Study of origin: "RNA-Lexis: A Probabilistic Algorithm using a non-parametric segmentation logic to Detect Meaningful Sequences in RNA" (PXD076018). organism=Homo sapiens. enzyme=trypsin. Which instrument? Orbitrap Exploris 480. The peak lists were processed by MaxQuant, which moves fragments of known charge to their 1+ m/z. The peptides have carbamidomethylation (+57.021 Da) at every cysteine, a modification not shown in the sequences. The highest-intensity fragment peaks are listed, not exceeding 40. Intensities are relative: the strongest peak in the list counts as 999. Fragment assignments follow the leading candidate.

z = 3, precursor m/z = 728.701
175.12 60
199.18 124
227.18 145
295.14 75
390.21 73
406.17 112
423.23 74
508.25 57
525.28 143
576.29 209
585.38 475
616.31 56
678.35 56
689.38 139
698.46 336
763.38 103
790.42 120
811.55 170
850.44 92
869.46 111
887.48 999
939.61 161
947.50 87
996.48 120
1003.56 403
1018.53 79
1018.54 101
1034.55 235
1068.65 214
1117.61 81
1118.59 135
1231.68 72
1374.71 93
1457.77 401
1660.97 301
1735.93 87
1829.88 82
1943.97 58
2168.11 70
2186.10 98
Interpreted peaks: y1 (175.12) | y4 (390.21) | y5 (576.29) | y6 (689.38) | y7 (790.42) | y8 (887.48) | y9 (1034.55) | b4 (406.17) | b6 (616.31) | b7 (763.38) | y8-H2O (869.46)
Sequence: YGGQPLFSEK(carb)FPTLWSGAR, 0.90
Modified residues: carbamylation on K10; Calculated monoisotopic mass: 2183.0800 Da; Matched intensity: 34%; Backbone bonds with an ion: 10 of 18; Source protein: Heterogeneous nuclear ribonucleoprotein U-like protein 2 (HNRNPUL2, Q1KMD3); Position in protein: 264-282; Organism: Homo sapiens; Precursor neutral mass: 2183.081 Da